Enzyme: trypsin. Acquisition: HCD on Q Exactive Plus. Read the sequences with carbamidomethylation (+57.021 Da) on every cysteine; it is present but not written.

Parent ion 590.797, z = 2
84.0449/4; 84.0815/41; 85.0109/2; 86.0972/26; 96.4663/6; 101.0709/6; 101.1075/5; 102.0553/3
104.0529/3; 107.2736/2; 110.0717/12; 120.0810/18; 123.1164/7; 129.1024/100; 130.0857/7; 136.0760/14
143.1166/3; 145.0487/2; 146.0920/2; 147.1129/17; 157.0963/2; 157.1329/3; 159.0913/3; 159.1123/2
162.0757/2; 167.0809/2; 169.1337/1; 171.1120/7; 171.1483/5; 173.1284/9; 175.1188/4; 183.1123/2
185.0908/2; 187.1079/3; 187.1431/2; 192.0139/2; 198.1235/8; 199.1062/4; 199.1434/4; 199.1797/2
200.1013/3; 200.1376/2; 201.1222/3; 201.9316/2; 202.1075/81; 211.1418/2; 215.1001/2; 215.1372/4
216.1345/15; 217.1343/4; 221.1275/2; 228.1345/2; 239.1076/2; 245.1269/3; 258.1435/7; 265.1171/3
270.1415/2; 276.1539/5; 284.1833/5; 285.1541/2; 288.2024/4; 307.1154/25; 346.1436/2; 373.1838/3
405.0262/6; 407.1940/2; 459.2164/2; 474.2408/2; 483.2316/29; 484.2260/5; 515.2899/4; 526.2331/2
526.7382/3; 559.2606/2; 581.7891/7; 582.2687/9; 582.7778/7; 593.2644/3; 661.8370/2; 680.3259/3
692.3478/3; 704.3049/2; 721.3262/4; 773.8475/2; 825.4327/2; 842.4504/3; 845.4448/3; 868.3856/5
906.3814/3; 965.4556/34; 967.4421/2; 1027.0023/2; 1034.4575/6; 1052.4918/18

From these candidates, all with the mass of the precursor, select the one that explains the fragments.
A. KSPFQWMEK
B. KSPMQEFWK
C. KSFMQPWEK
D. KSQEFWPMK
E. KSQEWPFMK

Option A. b and y ion matches: 12 for A, 8 for B, 8 for C, 7 for D and 7 for E.

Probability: 99%
Fragment assignments:
ion	m/z
imm E-18	84.0449
imm K-17	84.0815
imm Q	101.0709
a1	101.1075
imm E	102.0553
imm M	104.0529
imm F	120.0810
y1-18	129.1024
y1-17	130.0857
y1	147.1129
imm W	159.0913
b2-18	198.1235
b2-17	199.1062
b2	216.1345
y2-18	258.1435
y2	276.1539
internal PFQ	373.1838
y3	407.1940
y7^2+	483.2316
y8^2+	526.7382
internal PFQW	559.2606
precursor-18^2+	581.7891
precursor-17^2+	582.2687
y4	593.2644
y5-17	704.3049
y5	721.3262
y6	868.3856
y7	965.4556
b8	1034.4575
y8	1052.4918